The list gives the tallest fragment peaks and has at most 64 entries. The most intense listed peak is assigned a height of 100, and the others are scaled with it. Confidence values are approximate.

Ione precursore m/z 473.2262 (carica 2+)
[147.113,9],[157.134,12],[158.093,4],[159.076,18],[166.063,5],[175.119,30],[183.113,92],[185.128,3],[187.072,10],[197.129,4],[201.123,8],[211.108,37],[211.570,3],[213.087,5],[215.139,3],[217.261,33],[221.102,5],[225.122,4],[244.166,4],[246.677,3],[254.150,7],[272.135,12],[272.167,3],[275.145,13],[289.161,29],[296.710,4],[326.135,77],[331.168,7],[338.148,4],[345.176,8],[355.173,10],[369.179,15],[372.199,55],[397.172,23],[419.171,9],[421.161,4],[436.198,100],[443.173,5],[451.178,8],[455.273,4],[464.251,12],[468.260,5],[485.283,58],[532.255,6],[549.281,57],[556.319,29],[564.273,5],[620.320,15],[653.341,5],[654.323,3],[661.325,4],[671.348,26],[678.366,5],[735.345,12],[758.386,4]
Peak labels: y1 +R = 175.119; y5 = 620.320; y6 +D = 735.345; b2 +[Gln->pyro-Glu]-QV = 211.108; b3 +D = 326.135; y1-NH3 = 158.093; y5-CH4SO = 556.319; y6-CH4SO = 671.348; a2 = 183.113
First choice: [Gln->pyro-Glu]-QVDQM[Oxidation]LGR [probable]
Mods: cyclisation to pyroglutamate on the N-terminus and oxidation on M5 | Share of listed intensity explained: 34% | Bonds covered: 3 of 7 | Protein match: Centrosomal protein of 128 kDa (CEP128, Q6ZU80) | Precursor neutral mass: 944.438 Da | Order not shown by the fragments: Q1-V2, Q4-G7

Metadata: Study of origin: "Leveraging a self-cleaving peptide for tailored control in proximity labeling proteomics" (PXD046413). Species: Homo sapiens. Sample details: material: cells; extract: streptavidin pull-down of biotinylated proteins. Proteolysis was carried out with trypsin. Run on Q Exactive HF. Note that fragments of known charge are reported as if singly charged.